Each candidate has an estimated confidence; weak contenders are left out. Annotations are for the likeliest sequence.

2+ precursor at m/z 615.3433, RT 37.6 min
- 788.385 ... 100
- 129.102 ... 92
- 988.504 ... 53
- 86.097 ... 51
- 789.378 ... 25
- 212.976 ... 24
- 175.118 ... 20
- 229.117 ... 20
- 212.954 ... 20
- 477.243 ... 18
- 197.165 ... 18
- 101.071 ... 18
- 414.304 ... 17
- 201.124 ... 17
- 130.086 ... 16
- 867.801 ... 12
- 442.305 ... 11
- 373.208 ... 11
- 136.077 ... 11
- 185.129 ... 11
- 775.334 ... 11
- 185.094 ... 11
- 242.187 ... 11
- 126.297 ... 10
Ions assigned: {"imm(L/I)": 86.10, "y1": 175.12, "int(IS)": 201.12, "b2": 242.19, "b4": 442.31, "y4": 477.24, "y7": 788.39, "y9": 988.50}
Top candidate: KISIPVDTSNR, 90%
Molecular formula: C52H92N16O18 | Error: -4.5 ppm | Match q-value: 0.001 | Source protein: T-complex protein 1 subunit gamma (CCT3, Q3T0K2) | Measured neutral mass: 1228.672 Da

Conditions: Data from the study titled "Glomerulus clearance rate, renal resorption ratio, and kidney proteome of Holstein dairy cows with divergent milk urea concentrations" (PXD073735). This sample is of Bos taurus origin. Sample conditions: strain: German Holstein; material: kidney cortex and medulla; medium: total mixed ration, 15% crude protein. Cleaved with trypsin. Spectra were acquired on Q Exactive HF.